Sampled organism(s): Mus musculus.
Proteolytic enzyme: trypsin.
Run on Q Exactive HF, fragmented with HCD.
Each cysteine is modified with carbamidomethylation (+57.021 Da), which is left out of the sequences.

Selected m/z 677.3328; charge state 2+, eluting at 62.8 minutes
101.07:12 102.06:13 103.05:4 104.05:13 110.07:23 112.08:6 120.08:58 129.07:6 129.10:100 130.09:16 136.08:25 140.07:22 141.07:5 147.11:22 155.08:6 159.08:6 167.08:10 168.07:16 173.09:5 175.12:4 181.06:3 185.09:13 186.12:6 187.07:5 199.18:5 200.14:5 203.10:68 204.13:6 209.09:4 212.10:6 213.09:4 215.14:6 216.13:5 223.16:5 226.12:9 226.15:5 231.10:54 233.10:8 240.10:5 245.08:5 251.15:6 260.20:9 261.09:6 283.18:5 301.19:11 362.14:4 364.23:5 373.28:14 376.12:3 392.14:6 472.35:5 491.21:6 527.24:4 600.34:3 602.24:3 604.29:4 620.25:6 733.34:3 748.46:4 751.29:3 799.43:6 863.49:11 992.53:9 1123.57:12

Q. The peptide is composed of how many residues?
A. Its length is 11 residues.

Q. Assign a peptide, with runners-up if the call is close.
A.
  TEMEN[+0.9840]EFVLIK (0.99)

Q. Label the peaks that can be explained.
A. {"102.06": "Imm-E", "104.05": "Imm-M", "120.08": "Imm-F", "129.10": "y1-H2O+", "130.09": "y1-NH3+", "147.11": "y1+", "203.10": "a2+", "213.09": "b2-H2O+", "231.10": "b2+", "233.10": "internal EM-CO", "245.08": "internal EN[+0.9840]", "260.20": "y2+", "261.09": "internal EM", "362.14": "b3+", "373.28": "y3+", "376.12": "internal MEN[+0.9840]", "392.14": "internal N[+0.9840]EF", "472.35": "y4+", "491.21": "internal N[+0.9840]EFV", "748.46": "y6+", "863.49": "y7+", "992.53": "y8+", "1123.57": "y9+"}

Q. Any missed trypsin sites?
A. No missed cleavages.

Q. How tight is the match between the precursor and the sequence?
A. The theoretical value, m/z 677.3340, yields a relative error of -1.7 ppm.

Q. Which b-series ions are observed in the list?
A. b2 and b3.